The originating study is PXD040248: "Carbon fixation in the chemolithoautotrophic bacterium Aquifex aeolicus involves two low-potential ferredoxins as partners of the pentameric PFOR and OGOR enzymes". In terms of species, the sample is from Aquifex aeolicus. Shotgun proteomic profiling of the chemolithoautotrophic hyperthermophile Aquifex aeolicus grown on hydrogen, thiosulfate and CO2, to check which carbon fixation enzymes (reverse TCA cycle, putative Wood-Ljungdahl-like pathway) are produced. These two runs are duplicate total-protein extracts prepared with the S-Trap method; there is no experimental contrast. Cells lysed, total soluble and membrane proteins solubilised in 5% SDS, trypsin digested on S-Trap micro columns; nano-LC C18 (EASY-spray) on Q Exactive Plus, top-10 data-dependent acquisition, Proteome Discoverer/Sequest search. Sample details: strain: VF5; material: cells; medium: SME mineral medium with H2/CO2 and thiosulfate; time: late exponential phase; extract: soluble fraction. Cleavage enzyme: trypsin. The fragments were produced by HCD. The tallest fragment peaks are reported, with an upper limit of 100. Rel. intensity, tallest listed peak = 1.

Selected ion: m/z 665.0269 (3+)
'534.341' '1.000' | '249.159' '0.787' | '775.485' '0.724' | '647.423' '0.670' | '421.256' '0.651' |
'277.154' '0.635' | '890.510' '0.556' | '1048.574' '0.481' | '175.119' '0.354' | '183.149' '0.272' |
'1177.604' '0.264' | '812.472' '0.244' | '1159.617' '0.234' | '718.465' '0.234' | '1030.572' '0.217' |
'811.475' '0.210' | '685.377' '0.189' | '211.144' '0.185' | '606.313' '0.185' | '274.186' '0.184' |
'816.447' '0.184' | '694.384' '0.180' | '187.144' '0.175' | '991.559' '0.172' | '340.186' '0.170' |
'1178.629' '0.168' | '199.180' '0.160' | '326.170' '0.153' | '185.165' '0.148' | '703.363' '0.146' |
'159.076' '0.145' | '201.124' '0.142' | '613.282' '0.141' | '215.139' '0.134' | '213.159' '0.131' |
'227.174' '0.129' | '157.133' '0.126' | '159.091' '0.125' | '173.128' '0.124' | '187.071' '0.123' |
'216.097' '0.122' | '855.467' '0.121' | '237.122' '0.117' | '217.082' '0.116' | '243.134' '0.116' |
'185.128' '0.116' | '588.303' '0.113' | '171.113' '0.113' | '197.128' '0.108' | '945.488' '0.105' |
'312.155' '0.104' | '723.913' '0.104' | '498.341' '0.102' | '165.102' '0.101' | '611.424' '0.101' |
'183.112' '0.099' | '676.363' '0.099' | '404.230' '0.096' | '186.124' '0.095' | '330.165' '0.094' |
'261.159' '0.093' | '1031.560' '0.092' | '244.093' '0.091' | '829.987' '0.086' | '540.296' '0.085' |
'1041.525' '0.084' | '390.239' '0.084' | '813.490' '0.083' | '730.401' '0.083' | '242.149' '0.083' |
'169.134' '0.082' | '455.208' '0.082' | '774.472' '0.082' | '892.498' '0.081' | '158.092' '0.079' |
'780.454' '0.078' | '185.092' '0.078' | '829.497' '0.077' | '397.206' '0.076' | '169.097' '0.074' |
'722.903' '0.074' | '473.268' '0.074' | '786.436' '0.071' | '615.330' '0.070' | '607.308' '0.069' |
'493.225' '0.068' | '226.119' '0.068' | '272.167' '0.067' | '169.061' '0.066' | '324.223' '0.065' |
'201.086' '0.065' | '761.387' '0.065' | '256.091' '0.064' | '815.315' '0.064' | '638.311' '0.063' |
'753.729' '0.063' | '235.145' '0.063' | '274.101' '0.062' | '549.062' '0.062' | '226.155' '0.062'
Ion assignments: y1 at 175.119, y2 at 274.186, y3 at 421.256, y4 at 534.341, y5 at 647.423, y6 at 718.465, y7 at 775.485, y8 at 890.510, y9 at 991.559, y10 at 1048.574, y11 at 1177.604, y13^2+ at 694.384, b2 at 277.154, b3 at 390.239, b5 at 606.313, b6 at 703.363, b7 at 816.447, b8 at 945.488, y1-NH3 at 158.092, y3-NH3 at 404.230, y10-H2O at 1030.572, y10-NH3 at 1031.560, y11-H2O at 1159.617, y13-H2O^2+ at 685.377, b5-H2O at 588.303, a2 at 249.159, int AI-CO at 157.133, int GT at 159.076, int EG-H2O at 169.061, int PL-CO at 183.149, int AI at 185.128, int EG at 187.071, int LT-CO at 187.144, int LT-H2O at 197.128, int IL-CO at 199.180, int PL at 211.144, int LT at 215.139, int TD at 217.082, int IL at 227.174, int GAI at 242.149, int LE at 243.134, int DGA at 244.093, int GTD-H2O at 256.091, int LF at 261.159, int GTD at 274.101, int LTD-H2O at 312.155, int DPL at 326.170, int LTD at 330.165, int PLE at 340.186, int PLEG at 397.206, int YLTD at 493.225, int PLEGTD at 613.282
Best hit: LYLTDPLEGTDGAILFVR
Confidence: very strong
Chemical formula: C92H145N21O28; Backbone bonds with an ion: 15 of 17; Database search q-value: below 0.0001; Source protein: Cysteine synthase (cysM, O67507); Position in protein: 134-151; Residues the ladder does not order: L1-Y2, T4-D5